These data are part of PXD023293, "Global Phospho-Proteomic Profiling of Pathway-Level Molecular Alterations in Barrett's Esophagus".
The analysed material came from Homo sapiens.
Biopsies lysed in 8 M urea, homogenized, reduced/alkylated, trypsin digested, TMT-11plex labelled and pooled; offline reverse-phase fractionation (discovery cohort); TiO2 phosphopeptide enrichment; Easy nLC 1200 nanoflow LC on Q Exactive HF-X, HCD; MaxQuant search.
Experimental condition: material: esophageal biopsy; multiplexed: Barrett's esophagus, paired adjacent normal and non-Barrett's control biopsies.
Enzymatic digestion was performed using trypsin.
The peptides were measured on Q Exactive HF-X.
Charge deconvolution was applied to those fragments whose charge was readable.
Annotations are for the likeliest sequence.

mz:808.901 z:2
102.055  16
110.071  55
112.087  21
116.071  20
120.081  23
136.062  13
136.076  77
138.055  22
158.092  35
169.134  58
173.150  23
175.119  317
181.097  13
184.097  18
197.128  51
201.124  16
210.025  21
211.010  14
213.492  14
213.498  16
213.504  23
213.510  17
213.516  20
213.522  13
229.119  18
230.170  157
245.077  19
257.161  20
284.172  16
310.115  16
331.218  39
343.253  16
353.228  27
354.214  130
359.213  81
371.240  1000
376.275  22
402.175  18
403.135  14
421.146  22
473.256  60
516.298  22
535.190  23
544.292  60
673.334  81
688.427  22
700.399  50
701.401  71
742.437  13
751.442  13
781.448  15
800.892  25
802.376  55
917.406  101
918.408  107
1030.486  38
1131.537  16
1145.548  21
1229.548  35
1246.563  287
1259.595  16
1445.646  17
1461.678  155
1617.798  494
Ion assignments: y1 (175.119) | y3 (371.240) | y6 (700.399) | b1 (359.213) | b2 (473.256) | b3 (544.292) | b4 (673.334) | b5 (802.376) | b6 (917.406) | b7 (1030.486) | b8 (1131.537) | b9 (1246.563) | y1-17 (158.092) | y2-17 (257.161) | y3-18 (353.228) | y3-17 (354.214) | b9-17 (1229.548) | a1 (331.218) | a3 (516.298) | internal PV-28 (169.134) | internal PV (197.128) | internal DL-28 (201.124) | internal DL (229.119) | internal ED (245.077) | E immonium (102.055) | R-17 immonium (112.087) | tag ion (230.170) | b6+i (918.408)
First choice: [TMT6plex]-ENAEEDLTDPVR
Confidence: 0.99
Calculated monoisotopic mass: 1615.7892 Da
Explained intensity: 67%
Bond coverage: 10 of 11
Source protein: Spectrin alpha chain, non-erythrocytic 1 (SPTAN1, Q13813)
Neutral mass: 1615.787 Da
Peptide ends: one end was not made by the enzyme
Order not shown by the fragments: P10-V11